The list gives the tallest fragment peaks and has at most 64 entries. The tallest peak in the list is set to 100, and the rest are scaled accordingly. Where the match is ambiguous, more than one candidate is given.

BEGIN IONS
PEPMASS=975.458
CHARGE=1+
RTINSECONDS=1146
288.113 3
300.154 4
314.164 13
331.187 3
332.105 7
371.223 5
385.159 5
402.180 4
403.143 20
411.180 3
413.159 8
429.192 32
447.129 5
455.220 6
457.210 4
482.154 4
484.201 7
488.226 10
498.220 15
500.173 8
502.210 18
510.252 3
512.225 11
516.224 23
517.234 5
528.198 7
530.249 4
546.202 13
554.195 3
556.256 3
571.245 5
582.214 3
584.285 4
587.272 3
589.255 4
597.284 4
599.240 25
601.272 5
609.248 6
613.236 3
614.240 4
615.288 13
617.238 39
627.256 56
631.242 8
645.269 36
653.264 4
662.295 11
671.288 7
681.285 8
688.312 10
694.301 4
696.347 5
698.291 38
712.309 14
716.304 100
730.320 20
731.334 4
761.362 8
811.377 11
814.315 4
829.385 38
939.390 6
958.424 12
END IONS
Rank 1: DVVDSEALQ
Estimated probability: 0.99
Mods: none; Molecular formula: C40H66N10O18; Calculated monoisotopic mass: 974.4557 Da; Explained intensity: 59%; Backbone bonds with an ion: 7 of 8; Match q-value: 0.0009; Source protein: Vigilin (HDLBP, Q00341); Species: Homo sapiens
Marked peaks: 331.187 y3 +ALQ, 662.295 y6 +DSE, 761.362 y7 +V, 314.164 b3 +DVV, 429.192 b4 +D, 516.224 b5 +S, 645.269 b6 +E, 716.304 b7 +A, 829.385 b8 +L, 530.249 y5-NH3, 411.180 b4-H2O, 498.220 b5-H2O, 627.256 b6-H2O, 698.291 b7-H2O, 811.377 b8-H2O, 488.226 a5, 688.312 a7, 958.424 p-NH3, 288.113 internal SEA, 332.105 internal DSE, 403.143 internal DSEA, 517.234 b5 isotope

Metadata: The sample derives from Homo sapiens. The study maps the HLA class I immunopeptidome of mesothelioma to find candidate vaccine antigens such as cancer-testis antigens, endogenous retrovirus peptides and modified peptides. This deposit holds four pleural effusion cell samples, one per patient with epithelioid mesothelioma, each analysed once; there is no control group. Conditions of this sample: material: pleural effusion cells; clinical group: epithelioid malignant pleural mesothelioma; extract: HLA class I peptides (W6/32 immunoprecipitation). These peptides were analyzed without prior protease digestion. Note that the instrument was Bruker Daltonics timsTOF series.